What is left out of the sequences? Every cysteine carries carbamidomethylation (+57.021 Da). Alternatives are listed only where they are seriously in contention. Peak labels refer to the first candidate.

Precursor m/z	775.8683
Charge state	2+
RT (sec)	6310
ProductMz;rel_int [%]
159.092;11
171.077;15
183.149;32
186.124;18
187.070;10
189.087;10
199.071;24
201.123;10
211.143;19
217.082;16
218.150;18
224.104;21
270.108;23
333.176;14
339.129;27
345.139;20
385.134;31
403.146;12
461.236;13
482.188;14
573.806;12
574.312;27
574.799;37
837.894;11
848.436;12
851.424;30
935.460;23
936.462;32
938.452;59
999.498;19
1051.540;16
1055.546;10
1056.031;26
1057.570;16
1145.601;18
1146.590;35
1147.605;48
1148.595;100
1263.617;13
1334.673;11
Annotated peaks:
y(2) +AK 218.150
y(3) +D 333.176
y(4) +Q 461.236
y(5) +L 574.312
y(7) +SW[+3.9949] 851.424
y(8) +S 938.452
y(9) +L 1051.540
y(10) +P 1148.595
y(10)^2 574.799
y(11) +D 1263.617
b(2) +ES 217.082
b(4) +AD 403.146
y(2)-NH3 201.123
b(2)-H2O 199.071
b(3)-H2O 270.108
b(4)-H2O 385.134
b(5)-H2O 482.188
a(2) 189.087
internal-PL-CO 183.149
internal-AD 187.070
internal-PL 211.143
Imm-W 159.092
Proposed sequence: ESADPLSSW[+3.9949]LQDAK (strong)
Modifications: oxidation to kynurenine on W9 | Elemental formula: C66H103N17O26 | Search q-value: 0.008 | Precursor neutral mass: 1549.722 Da

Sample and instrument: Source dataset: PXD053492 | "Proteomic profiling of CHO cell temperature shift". Sample origin: Cricetulus griseus. Sample conditions: strain: CHO-K1 (monoclonal antibody producing); material: cells; medium: SFM-II; treatment: 37 °C (no shift). Enzymatic digestion was performed using trypsin. Precursors were fragmented using HCD; instrument: Orbitrap Eclipse.